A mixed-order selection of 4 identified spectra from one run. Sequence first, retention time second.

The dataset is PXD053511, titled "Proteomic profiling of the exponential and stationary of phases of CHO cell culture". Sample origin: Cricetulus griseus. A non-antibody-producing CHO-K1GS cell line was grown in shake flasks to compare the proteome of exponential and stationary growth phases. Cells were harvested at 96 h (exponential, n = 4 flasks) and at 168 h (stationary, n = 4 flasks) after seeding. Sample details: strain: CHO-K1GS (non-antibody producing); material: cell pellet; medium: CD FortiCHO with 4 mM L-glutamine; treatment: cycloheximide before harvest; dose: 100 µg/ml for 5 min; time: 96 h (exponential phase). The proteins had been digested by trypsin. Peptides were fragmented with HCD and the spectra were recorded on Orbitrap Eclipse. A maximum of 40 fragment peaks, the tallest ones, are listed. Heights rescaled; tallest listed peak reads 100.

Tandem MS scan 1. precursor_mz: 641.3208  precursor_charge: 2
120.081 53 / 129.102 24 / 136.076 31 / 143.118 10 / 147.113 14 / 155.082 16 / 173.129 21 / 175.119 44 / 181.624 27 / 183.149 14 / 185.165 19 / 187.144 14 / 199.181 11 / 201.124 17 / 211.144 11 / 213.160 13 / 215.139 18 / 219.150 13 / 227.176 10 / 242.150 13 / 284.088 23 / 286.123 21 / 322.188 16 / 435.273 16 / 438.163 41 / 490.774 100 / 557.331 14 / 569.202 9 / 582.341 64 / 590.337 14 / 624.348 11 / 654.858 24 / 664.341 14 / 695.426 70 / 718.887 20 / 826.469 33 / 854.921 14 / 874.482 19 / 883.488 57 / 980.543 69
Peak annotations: 120.081 is imm. F, 155.082 is int PG, 175.119 is y1, 284.088 is b3-H2O, 286.123 is int PGM, 322.188 is y2, 435.273 is y3, 438.163 is b5-H2O, 490.774 is y8 2+, 569.202 is b6-H2O, 582.341 is y4, 695.426 is y5, 826.469 is y6, 883.488 is y7, 980.543 is y8
Sequence: EGDPGMIFLFR (high)
Elution time: 96.0 minutes

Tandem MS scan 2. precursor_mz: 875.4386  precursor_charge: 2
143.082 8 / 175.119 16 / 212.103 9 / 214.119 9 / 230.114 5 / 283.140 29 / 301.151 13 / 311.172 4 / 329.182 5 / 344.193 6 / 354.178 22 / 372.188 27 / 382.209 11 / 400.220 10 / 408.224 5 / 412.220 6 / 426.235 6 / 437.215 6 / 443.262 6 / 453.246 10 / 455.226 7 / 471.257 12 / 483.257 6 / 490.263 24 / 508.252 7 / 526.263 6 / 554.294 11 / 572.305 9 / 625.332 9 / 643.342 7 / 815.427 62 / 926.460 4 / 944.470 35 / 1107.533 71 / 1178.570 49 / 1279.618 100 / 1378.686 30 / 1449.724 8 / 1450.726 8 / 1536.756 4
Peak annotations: 143.082 is b2, 175.119 is y1, 212.103 is int AAS-H2O, 214.119 is b3, 230.114 is int AAS, 283.140 is b4-H2O, 301.151 is b4, 329.182 is int ASAV, 344.193 is a5, 354.178 is b5-H2O, 372.188 is b5, 443.262 is a6, 453.246 is b6-H2O, 471.257 is b6, 490.263 is y4, 554.294 is b7-H2O, 572.305 is b7, 625.332 is b8-H2O, 643.342 is b8, 815.427 is y7, 926.460 is y8-H2O, 944.470 is y8, 1107.533 is y9, 1178.570 is y10, 1279.618 is y11, 1378.686 is y12, 1449.724 is y13, 1450.726 is y13 M+1, 1536.756 is y14
Sequence: AAASAVTAYEPLDSLDR (high)
Elution time: 70.8 minutes

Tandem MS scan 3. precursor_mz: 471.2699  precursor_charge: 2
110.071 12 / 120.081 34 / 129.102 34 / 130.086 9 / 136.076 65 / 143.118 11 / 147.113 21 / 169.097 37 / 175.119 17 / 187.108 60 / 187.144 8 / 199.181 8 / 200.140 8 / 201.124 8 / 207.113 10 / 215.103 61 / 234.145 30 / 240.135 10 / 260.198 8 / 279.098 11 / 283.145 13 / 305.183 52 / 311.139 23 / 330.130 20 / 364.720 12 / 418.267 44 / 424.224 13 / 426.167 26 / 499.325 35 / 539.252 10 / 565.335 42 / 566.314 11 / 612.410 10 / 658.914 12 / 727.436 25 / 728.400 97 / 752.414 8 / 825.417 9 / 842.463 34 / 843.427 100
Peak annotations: 129.102 is y1-H2O, 130.086 is y1-NH3, 147.113 is y1, 187.108 is a2, 215.103 is b2, 240.135 is int PAA, 260.198 is y2, 330.130 is b3, 499.325 is y5, 612.410 is y6, 727.436 is y7, 842.463 is y8
Sequence: VDDLPAALK (high)
Probably co-isolated: VDYFIASK (2+), giving 234.145 is y2, 305.183 is y3, 418.267 is y4, 565.335 is y5, 728.400 is y6, 843.427 is y7
Elution time: 49.7 minutes

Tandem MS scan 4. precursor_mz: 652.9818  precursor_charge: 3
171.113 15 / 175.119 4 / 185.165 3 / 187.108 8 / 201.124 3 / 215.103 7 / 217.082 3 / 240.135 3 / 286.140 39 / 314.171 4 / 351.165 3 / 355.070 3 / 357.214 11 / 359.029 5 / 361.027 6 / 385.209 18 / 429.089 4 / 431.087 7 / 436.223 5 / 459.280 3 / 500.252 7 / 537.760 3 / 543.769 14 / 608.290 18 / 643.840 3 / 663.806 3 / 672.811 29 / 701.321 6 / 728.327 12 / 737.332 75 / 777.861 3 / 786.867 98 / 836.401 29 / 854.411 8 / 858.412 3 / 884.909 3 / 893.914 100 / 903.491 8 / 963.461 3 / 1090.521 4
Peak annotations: 171.113 is b2, 175.119 is y1, 187.108 is int VD-CO, 215.103 is int VD, 217.082 is int ES, 286.140 is b3, 314.171 is int VDV, 357.214 is a4, 385.209 is b4, 436.223 is y7 2+, 459.280 is y3, 500.252 is y9 2+, 543.769 is y10 2+, 608.290 is y11 2+, 663.806 is y12-H2O 2+, 672.811 is y12 2+, 728.327 is y13-H2O 2+, 737.332 is y13 2+, 777.861 is y14-H2O 2+, 786.867 is y14 2+, 836.401 is y15 2+, 854.411 is y7-NH3, 884.909 is y16-H2O 2+, 893.914 is y16 2+
Sequence: AVDVVEEESGAPGEEQRR (high)
Elution time: 33.0 minutes